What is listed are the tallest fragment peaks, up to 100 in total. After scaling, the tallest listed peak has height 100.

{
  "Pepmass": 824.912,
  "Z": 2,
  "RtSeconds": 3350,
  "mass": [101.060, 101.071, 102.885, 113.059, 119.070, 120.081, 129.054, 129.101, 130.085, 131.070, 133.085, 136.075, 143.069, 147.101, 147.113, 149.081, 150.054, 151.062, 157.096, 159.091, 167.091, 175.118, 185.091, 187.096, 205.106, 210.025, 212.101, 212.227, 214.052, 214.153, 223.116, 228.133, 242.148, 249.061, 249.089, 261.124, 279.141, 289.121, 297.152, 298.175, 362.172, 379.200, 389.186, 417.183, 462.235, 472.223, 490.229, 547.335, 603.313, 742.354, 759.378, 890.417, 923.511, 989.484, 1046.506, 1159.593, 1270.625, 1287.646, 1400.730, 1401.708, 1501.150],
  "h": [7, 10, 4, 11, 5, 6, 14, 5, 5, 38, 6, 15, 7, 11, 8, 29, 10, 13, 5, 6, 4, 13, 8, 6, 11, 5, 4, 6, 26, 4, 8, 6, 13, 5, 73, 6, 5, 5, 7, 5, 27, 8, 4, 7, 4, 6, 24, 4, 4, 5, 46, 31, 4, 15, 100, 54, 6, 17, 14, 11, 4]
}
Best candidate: TM(+15.99)LQIGVMPMLNER, very high
Modified residues: oxidation on M2
Calculated mass: 1647.8147 Da
Share of listed intensity explained: 61%
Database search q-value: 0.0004
From protein: Phospholipid transfer protein (PLTP, P55058)
Position in protein: 416-429
What each peak is:
  175.118 y(1)
  759.378 y(6)
  890.417 y(7)
  989.484 y(8)
  1046.506 y(9)
  1159.593 y(10)
  1287.646 y(11)
  1400.730 y(12)
  249.089 b(2)
  362.172 b(3)
  490.229 b(4)
  603.313 b(5)
  742.354 y(6)-NH3
  1270.625 y(11)-NH3
  185.091 b(2)-CH4SO
  298.175 b(3)-CH4SO
  472.223 b(4)-H2O
  462.235 a(4)
  129.101 int. GV-CO
  157.096 int. GV
  214.153 int. LQ-CO
  228.133 int. LN
  242.148 int. LQ
  261.124 int. M(+15.99)L
  389.186 int. M(+15.99)LQ
  101.071 imm Q

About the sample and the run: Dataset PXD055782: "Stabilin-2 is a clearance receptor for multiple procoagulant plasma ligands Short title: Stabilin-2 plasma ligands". Sample origin: Homo sapiens. Recorded for this sample: material: cultured cells incubated with human plasma; treatment: human plasma and biotin (TurboID proximity labeling); extract: streptavidin pull-down of biotinylated proteins. The digesting enzyme was trypsin. Run on Q Exactive, fragmented with HCD.